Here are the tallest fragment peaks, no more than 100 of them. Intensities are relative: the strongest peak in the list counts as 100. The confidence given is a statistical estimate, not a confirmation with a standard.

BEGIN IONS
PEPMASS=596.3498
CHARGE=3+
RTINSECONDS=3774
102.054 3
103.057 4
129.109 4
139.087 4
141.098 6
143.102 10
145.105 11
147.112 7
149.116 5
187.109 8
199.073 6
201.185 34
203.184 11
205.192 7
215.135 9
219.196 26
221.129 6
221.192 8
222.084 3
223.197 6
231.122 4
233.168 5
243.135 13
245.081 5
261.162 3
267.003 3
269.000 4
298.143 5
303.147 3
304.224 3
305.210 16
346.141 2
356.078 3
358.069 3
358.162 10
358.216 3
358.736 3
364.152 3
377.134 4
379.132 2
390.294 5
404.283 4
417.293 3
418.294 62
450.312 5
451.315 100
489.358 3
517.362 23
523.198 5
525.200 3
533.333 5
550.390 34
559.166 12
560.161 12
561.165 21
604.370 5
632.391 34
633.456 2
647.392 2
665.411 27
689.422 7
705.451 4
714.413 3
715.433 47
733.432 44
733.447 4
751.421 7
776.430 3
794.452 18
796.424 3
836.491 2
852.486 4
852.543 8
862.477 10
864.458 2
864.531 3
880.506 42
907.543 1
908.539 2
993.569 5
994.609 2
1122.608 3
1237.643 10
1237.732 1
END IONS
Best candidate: [iTRAQ8plex]-LVDTFLEDVK[iTRAQ8plex]
ID confidence: very high, 99%
PTMs: an iTRAQ 8-plex tag on the N-terminus and an iTRAQ 8-plex tag on K10 | Error: -3.5 ppm | Bonds covered: 9 of 9 | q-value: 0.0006 | From protein: Alpha-1-antiproteinase (SERPINA1, P34955) | Protein positions: 148-157 | Order taken from the database: none
Peak annotations: 102.054 imm. E, 243.135 internal-LE, 305.210 cleaved tag, 358.162 internal-LED, 418.294 b_1, 451.315 y_1, 517.362 b_2, 550.390 y_2, 632.391 b_3, 647.392 y_3-H2O, 665.411 y_3, 715.433 b_4-H2O, 733.432 b_4, 776.430 y_4-H2O, 794.452 y_4, 880.506 b_5, 907.543 y_5, 1237.643 b_8

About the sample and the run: Material from Homo sapiens was analysed. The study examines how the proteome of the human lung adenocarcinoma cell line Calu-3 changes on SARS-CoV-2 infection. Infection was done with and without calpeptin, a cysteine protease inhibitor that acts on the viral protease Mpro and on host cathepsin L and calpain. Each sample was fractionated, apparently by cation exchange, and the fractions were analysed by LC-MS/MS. Conditions of this sample: strain: Calu-3; material: cells. Protease for the digest: trypsin. The peptides were measured on TripleTOF 5600.